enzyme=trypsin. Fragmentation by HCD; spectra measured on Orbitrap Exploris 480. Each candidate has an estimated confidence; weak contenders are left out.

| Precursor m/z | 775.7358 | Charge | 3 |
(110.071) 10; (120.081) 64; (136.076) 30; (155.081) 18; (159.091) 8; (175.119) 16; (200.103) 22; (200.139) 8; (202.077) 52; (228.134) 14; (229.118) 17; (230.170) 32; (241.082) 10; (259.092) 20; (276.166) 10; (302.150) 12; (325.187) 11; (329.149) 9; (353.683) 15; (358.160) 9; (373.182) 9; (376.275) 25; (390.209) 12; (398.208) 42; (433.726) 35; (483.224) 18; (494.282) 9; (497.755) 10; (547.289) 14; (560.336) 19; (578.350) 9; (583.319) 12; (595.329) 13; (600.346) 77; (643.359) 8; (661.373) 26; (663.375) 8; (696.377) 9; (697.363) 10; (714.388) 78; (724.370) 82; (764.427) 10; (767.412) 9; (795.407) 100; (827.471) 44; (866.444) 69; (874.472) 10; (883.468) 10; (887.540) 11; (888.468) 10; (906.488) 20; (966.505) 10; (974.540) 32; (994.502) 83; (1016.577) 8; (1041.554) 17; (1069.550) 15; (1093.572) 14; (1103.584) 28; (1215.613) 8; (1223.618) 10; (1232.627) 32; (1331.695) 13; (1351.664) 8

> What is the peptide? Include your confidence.
(+229.16)-TYTEAAQVEEFINPINTR
Posterior probability: 99%

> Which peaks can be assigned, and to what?
mz,ion
120.081,imm F
136.076,imm Y
175.119,y1
200.103,internal-AQ
200.139,internal-QV-CO
228.134,internal-QV
229.118,internal-VE
230.170,whole tag
241.082,internal-EE-H2O
259.092,internal-EE
276.166,y2
325.187,internal-INP
358.160,internal-VEE
373.182,y3-NH3
390.209,y3
494.282,b2
583.319,y5-NH3
595.329,b3
600.346,y5
696.377,y6-H2O
697.363,y6-NH3
714.388,y6
724.370,b4
767.412,a5
795.407,b5
827.471,y7
866.444,b6
966.505,a7
974.540,y8
994.502,b7
1093.572,b8
1103.584,y9
1232.627,y10
1331.695,y11
1351.664,b10

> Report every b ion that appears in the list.
b2, b3, b4, b5, b6, b7, b8 and b10.

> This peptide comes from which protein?
HlyD family secretion protein (EU348_09330, A0A411DLY4, Chryseobacterium indologenes), residues 63 to 80; the same sequence is also encoded elsewhere (other genes: 4).

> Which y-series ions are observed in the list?
y1, y2, y3, y5, y6, y7, y8, y9, y10 and y11.